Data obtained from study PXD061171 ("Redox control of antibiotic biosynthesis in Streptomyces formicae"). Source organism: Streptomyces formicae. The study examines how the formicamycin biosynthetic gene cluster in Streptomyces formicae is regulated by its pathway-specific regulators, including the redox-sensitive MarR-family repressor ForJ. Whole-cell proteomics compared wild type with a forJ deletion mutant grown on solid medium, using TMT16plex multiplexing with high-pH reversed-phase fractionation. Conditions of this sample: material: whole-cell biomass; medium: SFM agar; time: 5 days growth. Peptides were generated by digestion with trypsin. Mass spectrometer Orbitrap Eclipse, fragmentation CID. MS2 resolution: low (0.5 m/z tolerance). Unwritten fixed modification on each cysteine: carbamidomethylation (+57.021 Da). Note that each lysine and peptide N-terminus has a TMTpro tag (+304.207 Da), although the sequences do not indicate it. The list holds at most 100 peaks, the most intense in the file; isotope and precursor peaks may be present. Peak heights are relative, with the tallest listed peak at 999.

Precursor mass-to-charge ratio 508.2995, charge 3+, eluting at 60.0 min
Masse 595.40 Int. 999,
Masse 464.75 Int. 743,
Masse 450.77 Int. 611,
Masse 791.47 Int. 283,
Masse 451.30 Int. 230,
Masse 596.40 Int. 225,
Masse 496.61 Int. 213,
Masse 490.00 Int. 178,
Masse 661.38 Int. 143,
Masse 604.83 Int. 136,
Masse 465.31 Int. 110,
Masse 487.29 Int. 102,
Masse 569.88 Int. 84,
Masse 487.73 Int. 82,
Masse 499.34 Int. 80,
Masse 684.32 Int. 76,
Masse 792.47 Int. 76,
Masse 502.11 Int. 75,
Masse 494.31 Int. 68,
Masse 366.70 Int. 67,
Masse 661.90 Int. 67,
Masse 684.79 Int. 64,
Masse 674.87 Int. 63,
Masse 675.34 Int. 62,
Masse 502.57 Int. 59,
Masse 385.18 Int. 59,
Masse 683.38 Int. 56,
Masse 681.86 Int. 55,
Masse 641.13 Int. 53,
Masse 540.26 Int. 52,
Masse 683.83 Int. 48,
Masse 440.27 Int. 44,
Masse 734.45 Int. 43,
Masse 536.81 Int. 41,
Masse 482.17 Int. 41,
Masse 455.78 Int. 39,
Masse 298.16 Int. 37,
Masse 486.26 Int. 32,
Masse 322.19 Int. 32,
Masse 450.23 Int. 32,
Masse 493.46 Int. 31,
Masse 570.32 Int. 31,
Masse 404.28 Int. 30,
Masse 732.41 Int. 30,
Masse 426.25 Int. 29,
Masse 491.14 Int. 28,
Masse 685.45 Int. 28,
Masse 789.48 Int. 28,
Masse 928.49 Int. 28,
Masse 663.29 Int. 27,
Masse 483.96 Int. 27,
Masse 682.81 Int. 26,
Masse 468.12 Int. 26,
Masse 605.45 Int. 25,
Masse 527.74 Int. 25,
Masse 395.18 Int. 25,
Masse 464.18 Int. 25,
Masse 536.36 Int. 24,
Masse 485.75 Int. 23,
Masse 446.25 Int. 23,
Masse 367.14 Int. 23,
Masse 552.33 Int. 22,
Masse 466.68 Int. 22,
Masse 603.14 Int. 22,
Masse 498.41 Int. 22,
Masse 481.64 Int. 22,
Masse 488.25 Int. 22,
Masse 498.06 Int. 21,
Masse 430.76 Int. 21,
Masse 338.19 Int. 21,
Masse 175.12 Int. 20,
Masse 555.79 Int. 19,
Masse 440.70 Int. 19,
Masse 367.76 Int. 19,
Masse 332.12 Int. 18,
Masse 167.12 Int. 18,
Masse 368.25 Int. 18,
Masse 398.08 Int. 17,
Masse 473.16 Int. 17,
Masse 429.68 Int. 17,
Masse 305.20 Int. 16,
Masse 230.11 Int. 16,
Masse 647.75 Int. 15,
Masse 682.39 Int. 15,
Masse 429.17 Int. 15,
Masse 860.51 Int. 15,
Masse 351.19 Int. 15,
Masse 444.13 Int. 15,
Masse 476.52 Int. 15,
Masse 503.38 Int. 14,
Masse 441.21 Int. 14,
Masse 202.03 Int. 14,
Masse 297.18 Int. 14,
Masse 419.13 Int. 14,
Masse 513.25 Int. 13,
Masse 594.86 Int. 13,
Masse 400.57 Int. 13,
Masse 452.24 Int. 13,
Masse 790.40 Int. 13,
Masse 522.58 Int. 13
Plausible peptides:
1. VVCAGHPLPLR (confidence 0.99)
Molecular formula: C62[13C]7H116N18[15N]2O16S | Intensity explained: 40% | Backbone bonds with an ion: 7 of 10 | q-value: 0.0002 | Neutral mass: 1521.877 Da
What each peak is: 385.18 -> y3 | 498.41 -> y4 | 595.40 -> y5 | 732.41 -> y6 | 789.48 -> y7 | 404.28 -> b1 | 663.29 -> b3 | 734.45 -> b4 | 791.47 -> b5 | 928.49 -> b6 | 464.75 -> b6++ | 569.88 -> b8++ | 596.40 -> y5 iso1 | 790.40 -> y7 iso1 | 792.47 -> b5 iso1